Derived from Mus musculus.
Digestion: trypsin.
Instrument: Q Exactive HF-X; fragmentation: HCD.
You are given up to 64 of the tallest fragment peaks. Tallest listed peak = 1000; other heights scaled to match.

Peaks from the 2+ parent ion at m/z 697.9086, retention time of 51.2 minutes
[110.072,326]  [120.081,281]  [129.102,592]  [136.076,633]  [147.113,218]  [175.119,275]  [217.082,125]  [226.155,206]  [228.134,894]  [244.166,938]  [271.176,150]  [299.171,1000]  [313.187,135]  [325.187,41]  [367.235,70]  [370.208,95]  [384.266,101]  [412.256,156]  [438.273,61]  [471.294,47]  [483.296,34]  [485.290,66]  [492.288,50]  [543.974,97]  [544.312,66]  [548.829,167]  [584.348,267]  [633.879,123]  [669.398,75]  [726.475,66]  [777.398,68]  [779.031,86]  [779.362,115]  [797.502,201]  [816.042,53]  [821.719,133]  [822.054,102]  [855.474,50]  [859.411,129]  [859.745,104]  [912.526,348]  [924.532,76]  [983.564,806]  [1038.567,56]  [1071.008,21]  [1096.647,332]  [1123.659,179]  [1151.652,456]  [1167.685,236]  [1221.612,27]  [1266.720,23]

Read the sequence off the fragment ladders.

Precursor m/z 697.9086, charge 2+, neutral mass 1393.803 Da.

Reading from the C-terminal end, the y series starts at water plus a proton (19.018):
y1 147.113: +128.095 = K
y2 244.166: +97.053 = P
y 471.294: +227.128 = perhaps A + R, or L/I + N, or Q + V (order unknown)
y 797.502: +326.208 = a stretch of undetermined residues
y 912.526: +115.024 = D
y 983.564: +71.038 = A
y 1096.647: +113.083 = L/I
y 1167.685: +71.038 = A
The whole peptide (MH+) lies 227.12 above the last y ion, matching perhaps A + R, or L/I + N, or Q + V (order unknown)

b ions, from the N-terminus, starting at a proton (1.007):
b 228.134: +227.127 = perhaps A + R, or L/I + N, or Q + V (order unknown)
b 299.171: +71.037 = A
b 412.256: +113.085 = L/I
b 483.296: +71.040 = A
b 924.532: +441.236 = a stretch of undetermined residues
b 1038.567: +114.035 = a mass that would fit N, or G + G
b 1151.652: +113.085 = L/I
Final b -> MH+ less water: 225.15 = perhaps K + P (order unknown)

From these steps alone: (227.127 Da)ALAD(326.208 Da)(114.035 Da)LPK. I and L are not distinguished.

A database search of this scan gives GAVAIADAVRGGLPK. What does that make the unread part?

227.127 Da is GAV, whose residues add up to 227.127.
326.208 Da is AVR, whose residues add up to 326.207.
114.035 Da is GG, whose residues add up to 114.043.
The peptide's calculated mass is 1393.804 Da.

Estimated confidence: 99%
Fragment assignments: y1-H2O at 129.102 | y1 at 147.113 | y2-H2O at 226.155 | b3 at 228.134 | y2 at 244.166 | a4 at 271.176 | b4 at 299.171 | int(GGLP) at 325.187 | b5 at 412.256 | y5 at 471.294 | b6 at 483.296 | y10²⁺ at 492.288 | y11²⁺ at 548.829 | y12²⁺ at 584.348 | y13²⁺ at 633.879 | y14²⁺ at 669.398 | y8 at 797.502 | y9 at 912.526 | b10 at 924.532 | y10 at 983.564 | b12 at 1038.567 | y11 at 1096.647 | a13 at 1123.659 | b13 at 1151.652 | y12 at 1167.685